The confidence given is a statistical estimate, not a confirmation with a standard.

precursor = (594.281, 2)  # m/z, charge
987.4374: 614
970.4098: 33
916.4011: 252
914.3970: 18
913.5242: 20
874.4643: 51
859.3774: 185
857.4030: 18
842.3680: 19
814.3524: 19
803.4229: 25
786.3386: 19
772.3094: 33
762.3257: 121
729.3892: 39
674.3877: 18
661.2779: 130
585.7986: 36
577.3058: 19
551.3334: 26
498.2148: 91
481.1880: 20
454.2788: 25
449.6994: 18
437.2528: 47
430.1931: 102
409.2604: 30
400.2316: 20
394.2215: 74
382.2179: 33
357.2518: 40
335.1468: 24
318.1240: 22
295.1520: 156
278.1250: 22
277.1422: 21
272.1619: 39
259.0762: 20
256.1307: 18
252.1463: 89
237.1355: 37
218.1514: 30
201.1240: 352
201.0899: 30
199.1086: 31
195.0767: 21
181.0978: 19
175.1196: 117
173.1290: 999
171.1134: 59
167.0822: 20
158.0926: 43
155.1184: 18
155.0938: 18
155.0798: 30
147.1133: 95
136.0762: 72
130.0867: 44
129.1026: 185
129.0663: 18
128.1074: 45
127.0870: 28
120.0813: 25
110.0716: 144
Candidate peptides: {"TVAGPTYYC[Carbamidomethyl]R": 0.99}
PTMs: carbamidomethylation on C9
Monoisotopic mass: 1186.5441 Da
Species: Homo sapiens
Observed mass: 1186.547 Da
Residues whose order the peaks leave open: T1-V2
Ion assignments:
129.0663: int. AG
136.0762: imm. Y
158.0926: y1-NH3
171.1134: int. VA
173.1290: a2
175.1196: y1
181.0978: int. PT-H2O
199.1086: int. PT
201.1240: b2
256.1307: int. GPT
272.1619: b3
318.1240: y2-NH3
335.1468: y2
430.1931: y6++
449.6994: y7-H2O++
481.1880: y3-NH3
498.2148: y3
661.2779: y4
762.3257: y5
859.3774: y6
916.4011: y7
970.4098: y8-NH3
987.4374: y8

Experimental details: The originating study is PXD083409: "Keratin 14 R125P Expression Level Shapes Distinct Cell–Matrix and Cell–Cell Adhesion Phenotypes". The sample was sourced from Homo sapiens. Sample conditions: material: integrin adhesion complexes from keratinocytes; time: 72 h culture; extract: DTBP-crosslinked integrin adhesion complex isolation, in-gel trypsin digestion. Digested with trypsin. Data were collected on Q Exactive HF.